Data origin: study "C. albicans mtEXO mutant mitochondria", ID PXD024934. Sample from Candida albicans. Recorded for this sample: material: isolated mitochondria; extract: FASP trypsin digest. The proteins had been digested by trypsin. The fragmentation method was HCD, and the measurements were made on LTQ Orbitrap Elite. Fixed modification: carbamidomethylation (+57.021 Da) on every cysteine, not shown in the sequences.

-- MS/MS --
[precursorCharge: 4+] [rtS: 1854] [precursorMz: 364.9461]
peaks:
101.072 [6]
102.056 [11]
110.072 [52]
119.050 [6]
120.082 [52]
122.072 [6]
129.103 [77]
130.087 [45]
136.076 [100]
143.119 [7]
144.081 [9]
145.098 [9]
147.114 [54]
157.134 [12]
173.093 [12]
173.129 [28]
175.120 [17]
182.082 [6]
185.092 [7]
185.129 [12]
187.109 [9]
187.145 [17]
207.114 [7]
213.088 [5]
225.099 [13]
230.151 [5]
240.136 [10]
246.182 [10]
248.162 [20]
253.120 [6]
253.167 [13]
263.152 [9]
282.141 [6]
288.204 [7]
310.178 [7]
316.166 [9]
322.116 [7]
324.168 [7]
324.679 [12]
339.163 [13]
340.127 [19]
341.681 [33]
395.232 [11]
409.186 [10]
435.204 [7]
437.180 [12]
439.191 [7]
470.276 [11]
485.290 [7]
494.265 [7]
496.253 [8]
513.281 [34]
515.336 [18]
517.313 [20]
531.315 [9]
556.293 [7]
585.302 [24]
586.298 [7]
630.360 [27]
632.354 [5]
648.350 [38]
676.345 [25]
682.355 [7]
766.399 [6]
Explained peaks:
147.114	y1
246.182	y2
470.276	y4
585.302	y5
682.355	y6
341.681	y6++
513.281	b4
676.345	b5
129.103	y1-H2O
130.087	y1-NH3
253.167	b2-NH3
496.253	b4-NH3
648.350	a5
322.116	internal DSH-H2O
324.168	internal SHV
340.127	internal DSH
437.180	internal PDSH
102.056	immonium E
110.072	immonium H
136.076	immonium Y
Suggested sequence: LRENYVPDSHVK (very strong, 99%)
PTMs: none | Theoretical neutral mass: 1455.7470 Da | Backbone bonds with an ion: 7 of 11 | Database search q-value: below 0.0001 | Stretches of unproven order: L1-N4, S9-H10